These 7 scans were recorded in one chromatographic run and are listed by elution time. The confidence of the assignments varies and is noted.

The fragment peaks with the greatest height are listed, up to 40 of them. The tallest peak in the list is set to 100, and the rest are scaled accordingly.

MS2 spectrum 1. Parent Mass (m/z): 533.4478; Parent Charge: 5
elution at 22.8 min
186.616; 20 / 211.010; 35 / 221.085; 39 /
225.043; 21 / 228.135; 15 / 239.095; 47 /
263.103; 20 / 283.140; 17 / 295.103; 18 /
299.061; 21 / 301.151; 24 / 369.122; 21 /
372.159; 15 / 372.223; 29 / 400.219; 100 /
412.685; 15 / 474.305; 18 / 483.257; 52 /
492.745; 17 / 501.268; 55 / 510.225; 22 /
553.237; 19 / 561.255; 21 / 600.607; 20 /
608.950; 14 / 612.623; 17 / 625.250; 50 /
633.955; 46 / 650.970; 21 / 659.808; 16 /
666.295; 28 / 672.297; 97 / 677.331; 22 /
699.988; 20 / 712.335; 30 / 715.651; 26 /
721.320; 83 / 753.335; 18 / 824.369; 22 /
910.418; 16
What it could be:
  KGDVTFDTDEHVRHDATIDDM[+15.9949]TK isolated at M+1	90%
Formula: C110H172N32O43S
Backbone bonds with an ion: 9 of 22
Marked peaks:
186.616; 20 <n/a> / 211.010; 35 <n/a> / 221.085; 39 <n/a> /
225.043; 21 <n/a> / 228.135; 15 <n/a> / 239.095; 47 <n/a> /
263.103; 20 <internal-FD> / 283.140; 17 <b3-H2O> / 295.103; 18 <n/a> /
299.061; 21 <n/a> / 301.151; 24 <b3> / 369.122; 21 <n/a> /
372.159; 15 <n/a> / 372.223; 29 <a4> / 400.219; 100 <b4> /
412.685; 15 <n/a> / 474.305; 18 <n/a> / 483.257; 52 <b5-H2O> /
492.745; 17 <n/a> / 501.268; 55 <b5> / 510.225; 22 <y4> /
553.237; 19 <n/a> / 561.255; 21 <y5-CH4SO> / 600.607; 20 <n/a> /
608.950; 14 <n/a> / 612.623; 17 <n/a> / 625.250; 50 <y5> /
633.955; 46 <y16^3> / 650.970; 21 <n/a> / 659.808; 16 <y11^2> /
666.295; 28 <n/a> / 672.297; 97 <y17^3> / 677.331; 22 <n/a> /
699.988; 20 <n/a> / 712.335; 30 <n/a> / 715.651; 26 <n/a> /
721.320; 83 <y18^3> / 753.335; 18 <n/a> / 824.369; 22 <n/a> /
910.418; 16 <y8>

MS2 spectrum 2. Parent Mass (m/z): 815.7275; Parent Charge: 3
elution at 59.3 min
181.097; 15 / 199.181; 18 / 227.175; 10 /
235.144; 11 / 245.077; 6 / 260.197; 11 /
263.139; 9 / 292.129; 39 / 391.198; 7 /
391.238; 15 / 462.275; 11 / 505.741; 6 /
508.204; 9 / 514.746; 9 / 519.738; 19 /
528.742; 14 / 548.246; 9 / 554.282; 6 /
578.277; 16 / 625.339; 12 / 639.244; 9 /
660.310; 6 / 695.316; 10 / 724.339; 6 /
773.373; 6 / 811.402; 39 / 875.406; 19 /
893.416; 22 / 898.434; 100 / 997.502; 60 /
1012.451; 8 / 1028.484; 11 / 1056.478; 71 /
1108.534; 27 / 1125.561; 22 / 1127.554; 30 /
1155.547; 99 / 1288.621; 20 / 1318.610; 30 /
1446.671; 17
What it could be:
  DEFRFPTYVYQVSGEYAMLK isolated at M+2	99%
Formula: C114H163N25O33S
Backbone bonds with an ion: 14 of 19
Marked peaks:
181.097; 15 <n/a> / 199.181; 18 <n/a> / 227.175; 10 <n/a> /
235.144; 11 <internal-YV-CO> / 245.077; 6 <b2> / 260.197; 11 <y2> /
263.139; 9 <internal-YV> / 292.129; 39 <internal-YQ> / 391.198; 7 <internal-VYQ> /
391.238; 15 <y3> / 462.275; 11 <y4> / 505.741; 6 <n/a> /
508.204; 9 <n/a> / 514.746; 9 <n/a> / 519.738; 19 <b8-H2O^2> /
528.742; 14 <b8^2> / 548.246; 9 <b4> / 554.282; 6 <y10-H2O^2> /
578.277; 16 <b9^2> / 625.339; 12 <y5> / 639.244; 9 <n/a> /
660.310; 6 <n/a> / 695.316; 10 <b5> / 724.339; 6 <n/a> /
773.373; 6 <b12^2> / 811.402; 39 <y7> / 875.406; 19 <b7-H2O> /
893.416; 22 <b7> / 898.434; 100 <y8> / 997.502; 60 <y9> /
1012.451; 8 <n/a> / 1028.484; 11 <a8> / 1056.478; 71 <b8> /
1108.534; 27 <y10-NH3> / 1125.561; 22 <y10> / 1127.554; 30 <a9> /
1155.547; 99 <b9> / 1288.621; 20 <y11> / 1318.610; 30 <b10> /
1446.671; 17 <b11>

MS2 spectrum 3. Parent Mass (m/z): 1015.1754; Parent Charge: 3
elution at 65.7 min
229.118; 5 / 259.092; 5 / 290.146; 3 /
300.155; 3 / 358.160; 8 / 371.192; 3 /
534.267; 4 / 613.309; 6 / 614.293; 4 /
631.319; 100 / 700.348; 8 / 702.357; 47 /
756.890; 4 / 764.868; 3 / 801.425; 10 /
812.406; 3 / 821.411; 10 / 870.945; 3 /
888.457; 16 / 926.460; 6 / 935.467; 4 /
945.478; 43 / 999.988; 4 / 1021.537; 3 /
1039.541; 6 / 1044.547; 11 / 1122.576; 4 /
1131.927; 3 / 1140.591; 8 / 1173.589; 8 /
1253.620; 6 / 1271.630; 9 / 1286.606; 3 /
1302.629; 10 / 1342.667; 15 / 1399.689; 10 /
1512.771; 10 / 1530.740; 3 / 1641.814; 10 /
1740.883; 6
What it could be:
  ISTDALSHTLTMAGLEVEEVGSVAPPFDR isolated at M+1	99%
Formula: C132H212N34O46S
Backbone bonds with an ion: 18 of 28
Marked peaks:
229.118; 5 <internal-EV> / 259.092; 5 <internal-EE> / 290.146; 3 <y2> /
300.155; 3 <internal-DAL> / 358.160; 8 <internal-EVE> / 371.192; 3 <internal-AGLE> /
534.267; 4 <y4> / 613.309; 6 <y5-H2O> / 614.293; 4 <y5-NH3> /
631.319; 100 <y5> / 700.348; 8 <b14^2> / 702.357; 47 <y6> /
756.890; 4 <b15^2> / 764.868; 3 <n/a> / 801.425; 10 <y7> /
812.406; 3 <b16-H2O^2> / 821.411; 10 <b16^2> / 870.945; 3 <b17^2> /
888.457; 16 <y8> / 926.460; 6 <b9> / 935.467; 4 <b18^2> /
945.478; 43 <y9> / 999.988; 4 <b19^2> / 1021.537; 3 <b10-H2O> /
1039.541; 6 <b10> / 1044.547; 11 <y10> / 1122.576; 4 <b11-H2O> /
1131.927; 3 <n/a> / 1140.591; 8 <b11> / 1173.589; 8 <y11> /
1253.620; 6 <b12-H2O> / 1271.630; 9 <b12> / 1286.606; 3 <n/a> /
1302.629; 10 <y12> / 1342.667; 15 <b13> / 1399.689; 10 <b14> /
1512.771; 10 <b15> / 1530.740; 3 <y14> / 1641.814; 10 <b16> /
1740.883; 6 <b17>

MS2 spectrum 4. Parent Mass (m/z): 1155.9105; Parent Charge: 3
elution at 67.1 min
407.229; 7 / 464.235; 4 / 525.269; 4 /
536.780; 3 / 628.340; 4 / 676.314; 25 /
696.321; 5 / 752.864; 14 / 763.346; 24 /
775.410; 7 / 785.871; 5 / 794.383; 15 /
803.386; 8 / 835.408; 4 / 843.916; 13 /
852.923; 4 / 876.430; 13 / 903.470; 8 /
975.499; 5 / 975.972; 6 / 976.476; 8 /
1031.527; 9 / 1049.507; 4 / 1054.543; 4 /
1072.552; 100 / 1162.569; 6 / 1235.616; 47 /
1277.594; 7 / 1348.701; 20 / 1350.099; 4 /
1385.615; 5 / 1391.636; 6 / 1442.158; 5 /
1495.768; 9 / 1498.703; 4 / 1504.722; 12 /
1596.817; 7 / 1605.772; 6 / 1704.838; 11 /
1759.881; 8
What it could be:
  RIEQTFQQMDNITVYTFLYPVLSPDSETK isolated at M+2	99%
Formula: C156H239N37O50S
Backbone bonds with an ion: 20 of 28
Marked peaks:
407.229; 7 <n/a> / 464.235; 4 <y4> / 525.269; 4 <internal-YTFL> /
536.780; 3 <y10^2> / 628.340; 4 <b5> / 676.314; 25 <y6> /
696.321; 5 <b11^2> / 752.864; 14 <b12^2> / 763.346; 24 <y7> /
775.410; 7 <b6> / 785.871; 5 <n/a> / 794.383; 15 <b13-H2O^2> /
803.386; 8 <b13^2> / 835.408; 4 <n/a> / 843.916; 13 <b14-H2O^2> /
852.923; 4 <b14^2> / 876.430; 13 <y8> / 903.470; 8 <b7> /
975.499; 5 <y9> / 975.972; 6 <b16-H2O^2> / 976.476; 8 <b16-H2O^2 M+1> /
1031.527; 9 <b8> / 1049.507; 4 <b17-H2O^2> / 1054.543; 4 <y10-H2O> /
1072.552; 100 <y10> / 1162.569; 6 <b9> / 1235.616; 47 <y11> /
1277.594; 7 <b10> / 1348.701; 20 <y12> / 1350.099; 4 <n/a> /
1385.615; 5 <n/a> / 1391.636; 6 <b11> / 1442.158; 5 <n/a> /
1495.768; 9 <y13> / 1498.703; 4 <n/a> / 1504.722; 12 <b12> /
1596.817; 7 <y14> / 1605.772; 6 <b13> / 1704.838; 11 <b14> /
1759.881; 8 <y15>

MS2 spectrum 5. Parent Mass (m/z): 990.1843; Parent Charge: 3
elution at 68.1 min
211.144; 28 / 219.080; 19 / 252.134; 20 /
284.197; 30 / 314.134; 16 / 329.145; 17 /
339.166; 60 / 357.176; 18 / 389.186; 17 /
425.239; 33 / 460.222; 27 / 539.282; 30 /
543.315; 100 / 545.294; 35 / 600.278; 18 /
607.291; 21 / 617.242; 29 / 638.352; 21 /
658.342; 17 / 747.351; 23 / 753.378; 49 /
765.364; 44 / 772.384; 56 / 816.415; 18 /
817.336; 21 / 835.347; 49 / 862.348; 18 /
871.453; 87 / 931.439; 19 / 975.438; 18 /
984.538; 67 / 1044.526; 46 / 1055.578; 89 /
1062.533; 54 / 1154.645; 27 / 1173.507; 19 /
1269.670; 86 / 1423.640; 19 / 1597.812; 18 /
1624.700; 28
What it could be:
  M[+15.9949]AGLAFSAPSIPLVN[+0.9840]NVDVAIVNDPDAIK	55%
  M[+15.9949]AGLAFSAPSIPLVNN[+0.9840]VDVAIVNDPDAIK	35%
Marked peaks (first sequence):
211.144; 28 <internal-IP> / 219.080; 19 <b2> / 252.134; 20 <n/a> /
284.197; 30 <internal-VAI> / 314.134; 16 <n/a> / 329.145; 17 <internal-VN[+0.9840]N> /
339.166; 60 <n/a> / 357.176; 18 <n/a> / 389.186; 17 <b4> /
425.239; 33 <internal-PLVN[+0.9840]> / 460.222; 27 <b5> / 539.282; 30 <internal-PLVN[+0.9840]N> /
543.315; 100 <y5> / 545.294; 35 <n/a> / 600.278; 18 <n/a> /
607.291; 21 <b6> / 617.242; 29 <n/a> / 638.352; 21 <internal-PLVN[+0.9840]NV> /
658.342; 17 <y6> / 747.351; 23 <b8-H2O> / 753.378; 49 <n/a> /
765.364; 44 <b8> / 772.384; 56 <y7> / 816.415; 18 <n/a> /
817.336; 21 <n/a> / 835.347; 49 <n/a> / 862.348; 18 <n/a> /
871.453; 87 <y8> / 931.439; 19 <b10-H2O> / 975.438; 18 <n/a> /
984.538; 67 <y9> / 1044.526; 46 <b11-H2O> / 1055.578; 89 <y10> /
1062.533; 54 <b11> / 1154.645; 27 <y11> / 1173.507; 19 <n/a> /
1269.670; 86 <y12> / 1423.640; 19 <n/a> / 1597.812; 18 <y15> /
1624.700; 28 <n/a>

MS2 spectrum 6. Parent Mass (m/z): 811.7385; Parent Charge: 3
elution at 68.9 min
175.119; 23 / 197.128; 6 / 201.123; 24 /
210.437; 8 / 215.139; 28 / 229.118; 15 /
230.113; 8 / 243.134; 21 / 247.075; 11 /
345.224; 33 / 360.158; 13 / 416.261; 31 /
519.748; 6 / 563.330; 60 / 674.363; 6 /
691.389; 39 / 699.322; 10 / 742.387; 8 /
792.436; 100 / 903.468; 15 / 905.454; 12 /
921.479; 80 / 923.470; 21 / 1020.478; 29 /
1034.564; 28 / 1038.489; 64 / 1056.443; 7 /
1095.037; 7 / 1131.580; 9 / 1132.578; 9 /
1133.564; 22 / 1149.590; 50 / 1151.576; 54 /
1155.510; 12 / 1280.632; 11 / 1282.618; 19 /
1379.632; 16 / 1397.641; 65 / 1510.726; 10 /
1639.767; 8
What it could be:
  ELVDRFYDLMDLETQFAGLR isolated at M+2	99%
Formula: C109H167N27O34S
Backbone bonds with an ion: 13 of 19
Marked peaks:
175.119; 23 <y1> / 197.128; 6 <n/a> / 201.123; 24 <internal-DL-CO> /
210.437; 8 <n/a> / 215.139; 28 <a2> / 229.118; 15 <internal-DL> /
230.113; 8 <internal-TQ> / 243.134; 21 <b2> / 247.075; 11 <internal-MD> /
345.224; 33 <y3> / 360.158; 13 <internal-DLM> / 416.261; 31 <y4> /
519.748; 6 <b8^2> / 563.330; 60 <y5> / 674.363; 6 <y6-NH3> /
691.389; 39 <y6> / 699.322; 10 <b11^2> / 742.387; 8 <b6-H2O> /
792.436; 100 <y7> / 903.468; 15 <y8-H2O> / 905.454; 12 <b7-H2O> /
921.479; 80 <y8> / 923.470; 21 <b7> / 1020.478; 29 <b8-H2O> /
1034.564; 28 <y9> / 1038.489; 64 <b8> / 1056.443; 7 <n/a> /
1095.037; 7 <y18^2> / 1131.580; 9 <y10-H2O> / 1132.578; 9 <y10-H2O M+1> /
1133.564; 22 <b9-H2O> / 1149.590; 50 <y10> / 1151.576; 54 <b9> /
1155.510; 12 <n/a> / 1280.632; 11 <y11> / 1282.618; 19 <b10> /
1379.632; 16 <b11-H2O> / 1397.641; 65 <b11> / 1510.726; 10 <b12> /
1639.767; 8 <b13>

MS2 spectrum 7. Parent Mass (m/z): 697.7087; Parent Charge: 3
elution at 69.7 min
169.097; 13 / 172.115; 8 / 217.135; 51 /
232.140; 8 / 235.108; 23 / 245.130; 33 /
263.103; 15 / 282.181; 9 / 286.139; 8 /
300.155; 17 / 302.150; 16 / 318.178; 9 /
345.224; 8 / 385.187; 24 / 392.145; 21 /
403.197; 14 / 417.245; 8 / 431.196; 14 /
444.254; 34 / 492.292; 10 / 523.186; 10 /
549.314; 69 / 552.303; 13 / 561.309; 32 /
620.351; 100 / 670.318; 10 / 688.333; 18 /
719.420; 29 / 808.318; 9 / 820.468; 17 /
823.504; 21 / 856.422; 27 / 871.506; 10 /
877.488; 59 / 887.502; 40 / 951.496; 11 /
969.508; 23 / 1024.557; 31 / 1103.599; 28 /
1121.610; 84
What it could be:
  MLADLGSPALPFGTVAGFIGR isolated at M+1	99%
Formula: C96H152N24O26S
Backbone bonds with an ion: 14 of 20
Marked peaks:
169.097; 13 <internal-PA> / 172.115; 8 <n/a> / 217.135; 51 <a2> /
232.140; 8 <y2> / 235.108; 23 <n/a> / 245.130; 33 <b2> /
263.103; 15 <n/a> / 282.181; 9 <internal-PAL> / 286.139; 8 <internal-DLG> /
300.155; 17 <internal-LAD> / 302.150; 16 <internal-PFG> / 318.178; 9 <n/a> /
345.224; 8 <y3> / 385.187; 24 <n/a> / 392.145; 21 <n/a> /
403.197; 14 <a4> / 417.245; 8 <n/a> / 431.196; 14 <b4> /
444.254; 34 <n/a> / 492.292; 10 <y4> / 523.186; 10 <n/a> /
549.314; 69 <y5> / 552.303; 13 <y11-H2O^2> / 561.309; 32 <y11^2> /
620.351; 100 <y6> / 670.318; 10 <b7-H2O> / 688.333; 18 <b7> /
719.420; 29 <y7> / 808.318; 9 <n/a> / 820.468; 17 <y8> /
823.504; 21 <n/a> / 856.422; 27 <b9> / 871.506; 10 <n/a> /
877.488; 59 <y9> / 887.502; 40 <n/a> / 951.496; 11 <b10-H2O> /
969.508; 23 <b10> / 1024.557; 31 <y10> / 1103.599; 28 <y11-H2O> /
1121.610; 84 <y11>

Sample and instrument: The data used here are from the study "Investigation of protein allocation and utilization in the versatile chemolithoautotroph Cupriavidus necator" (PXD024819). Sample: Cupriavidus necator H16. Sample details: strain: H16 (DSM 428); genome: GCA_000009285.2; material: whole cells; setting: chemostat steady state; medium: minimal medium, ammonium limitation (fructose carbon source); dilution rate: 0.20 per hour. Digestion: trypsin. Instrument = Q Exactive HF; fragmentation = HCD.